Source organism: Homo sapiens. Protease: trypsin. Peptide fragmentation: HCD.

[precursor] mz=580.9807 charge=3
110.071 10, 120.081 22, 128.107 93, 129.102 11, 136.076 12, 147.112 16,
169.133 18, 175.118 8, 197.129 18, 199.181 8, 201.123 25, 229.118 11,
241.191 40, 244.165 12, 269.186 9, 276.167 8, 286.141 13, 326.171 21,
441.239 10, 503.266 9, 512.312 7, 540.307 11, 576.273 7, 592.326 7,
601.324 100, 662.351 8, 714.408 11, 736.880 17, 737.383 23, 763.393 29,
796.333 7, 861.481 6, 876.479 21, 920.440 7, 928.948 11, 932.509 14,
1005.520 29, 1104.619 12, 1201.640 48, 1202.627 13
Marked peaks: y1 (175.118), y2 (276.167), y5 (662.351), y6 (763.393), y7 (876.479), y8 (1005.520), y8(2+) (503.266), y10 (1201.640), y10(2+) (601.324), y13(2+) (736.880), b2 (269.186), b4 (441.239), b5 (540.307), y10-18(2+) (592.326), a1 (128.107), a2 (241.191), a5 (512.312), internal VP-28 (169.133), internal VP (197.129), internal ID-28 (201.123), internal ID (229.118), internal IDG (286.141), internal PVE (326.171), y13(2+) M+1 (737.383)
Leading candidate: (ac)-IIDGVPVEITEKETR
Probability: 99%
Matched intensity: 76%
Bond coverage: 9 of 14
Protein match: Periostin (POSTN, Q15063)
Position in protein: 736-750
Species: Homo sapiens
Stretches of unproven order: I1-I2, D3-G4, P6-V7, E11-E13